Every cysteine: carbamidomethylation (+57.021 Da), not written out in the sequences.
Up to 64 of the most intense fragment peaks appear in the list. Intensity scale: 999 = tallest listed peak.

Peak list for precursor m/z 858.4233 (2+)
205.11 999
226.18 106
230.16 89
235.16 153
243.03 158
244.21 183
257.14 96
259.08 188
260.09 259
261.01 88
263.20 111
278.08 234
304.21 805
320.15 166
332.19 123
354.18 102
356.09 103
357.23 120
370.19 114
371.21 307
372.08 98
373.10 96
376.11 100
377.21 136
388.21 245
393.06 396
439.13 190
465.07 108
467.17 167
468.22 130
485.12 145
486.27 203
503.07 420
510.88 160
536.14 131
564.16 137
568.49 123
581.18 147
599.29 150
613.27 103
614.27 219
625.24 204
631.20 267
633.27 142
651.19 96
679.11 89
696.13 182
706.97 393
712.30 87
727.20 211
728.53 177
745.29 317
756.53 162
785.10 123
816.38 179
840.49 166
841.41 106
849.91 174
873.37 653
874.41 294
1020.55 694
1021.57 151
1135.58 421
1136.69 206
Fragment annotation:
* 205.11 = b2+
* 260.09 = y2+
* 304.21 = b3+
* 370.19 = y3-H2O+
* 388.21 = y3+
* 439.13 = a4+
* 467.17 = b4+
* 485.12 = y4-H2O+
* 503.07 = y4+
* 510.88 = y9++
* 564.16 = b5-NH3+
* 568.49 = y10++
* 581.18 = b5+
* 613.27 = y5-H2O+
* 614.27 = y5-NH3+
* 625.24 = y11++
* 631.20 = y5+
* 679.11 = b6-NH3+
* 696.13 = b6+
* 706.97 = y12++
* 745.29 = y6+
* 756.53 = y13++
* 816.38 = y7+
* 873.37 = y8+
* 874.41 = y8+ M+1
* 1020.55 = y9+
* 1021.57 = y9+ M+1
* 1135.58 = y10+
* 1136.69 = y10+ M+1
Top candidate: FGVYNDFGANKDQLK - almost certain
Calculated mass: 1714.8315 Da
Mass error: +0.3 ppm
Explained intensity: 62%
Cleavages seen: 12 of 14
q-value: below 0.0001
Neutral mass: 1714.832 Da

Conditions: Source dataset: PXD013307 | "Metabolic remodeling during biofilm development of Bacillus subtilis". The sample was obtained from Bacillus subtilis subsp. subtilis NCIB 3610 = ATCC 6051 = DSM 10. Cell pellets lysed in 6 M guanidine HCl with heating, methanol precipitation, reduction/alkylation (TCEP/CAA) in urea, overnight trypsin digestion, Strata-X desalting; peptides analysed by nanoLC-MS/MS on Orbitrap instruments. The sample: strain: NCIB 3610; material: pellicle biofilm cells; time: 32 h. Proteolysis was carried out with trypsin. Fragmentation was done with HCD. Fragment tolerance: 0.5 m/z.